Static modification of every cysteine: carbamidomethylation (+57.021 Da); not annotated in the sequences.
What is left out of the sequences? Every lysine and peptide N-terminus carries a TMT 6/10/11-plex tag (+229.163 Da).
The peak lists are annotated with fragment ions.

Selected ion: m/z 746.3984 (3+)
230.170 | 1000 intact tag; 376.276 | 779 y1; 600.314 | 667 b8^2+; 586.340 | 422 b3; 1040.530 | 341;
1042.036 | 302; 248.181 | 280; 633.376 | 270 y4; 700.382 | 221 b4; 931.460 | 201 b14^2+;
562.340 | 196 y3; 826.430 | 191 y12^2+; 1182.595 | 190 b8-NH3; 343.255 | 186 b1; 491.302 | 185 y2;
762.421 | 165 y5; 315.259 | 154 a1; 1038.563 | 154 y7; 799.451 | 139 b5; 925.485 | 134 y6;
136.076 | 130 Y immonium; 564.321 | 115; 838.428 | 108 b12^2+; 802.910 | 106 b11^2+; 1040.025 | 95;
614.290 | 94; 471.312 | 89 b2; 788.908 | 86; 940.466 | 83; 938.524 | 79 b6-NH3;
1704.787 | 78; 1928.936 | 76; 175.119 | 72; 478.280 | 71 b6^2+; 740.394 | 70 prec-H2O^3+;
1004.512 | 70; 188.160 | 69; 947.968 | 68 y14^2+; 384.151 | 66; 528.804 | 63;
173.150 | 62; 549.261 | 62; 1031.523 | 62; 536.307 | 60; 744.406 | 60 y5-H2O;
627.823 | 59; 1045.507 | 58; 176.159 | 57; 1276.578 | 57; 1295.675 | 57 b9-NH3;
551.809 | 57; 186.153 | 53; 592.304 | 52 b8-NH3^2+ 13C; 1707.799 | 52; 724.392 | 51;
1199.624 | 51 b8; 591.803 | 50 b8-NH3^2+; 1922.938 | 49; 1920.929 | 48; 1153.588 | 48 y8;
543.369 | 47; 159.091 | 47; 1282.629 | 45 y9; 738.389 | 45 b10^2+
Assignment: LQDNVREDLYEAADK 99%
Modifications: only the fixed ones; Elemental formula: C91[13C]8H159N23[15N]2O33; Calculated monoisotopic mass: 2236.1741 Da; Precursor error: -0.3 ppm; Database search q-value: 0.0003; Protein: Prostaglandin E synthase 2 (PTGES2, Q9H7Z7); Organism: Homo sapiens; Observed mass: 2236.173 Da

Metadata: This sample is of Homo sapiens origin. Conditions of this sample: material: lung tissue; clinical group: never-smoker lung adenocarcinoma without EGFR or ALK alteration; extract: tryptic peptides, high-pH reversed-phase fraction, global proteome; fraction: 20. Digested with trypsin. The fragmentation method was HCD, and the measurements were made on Q Exactive.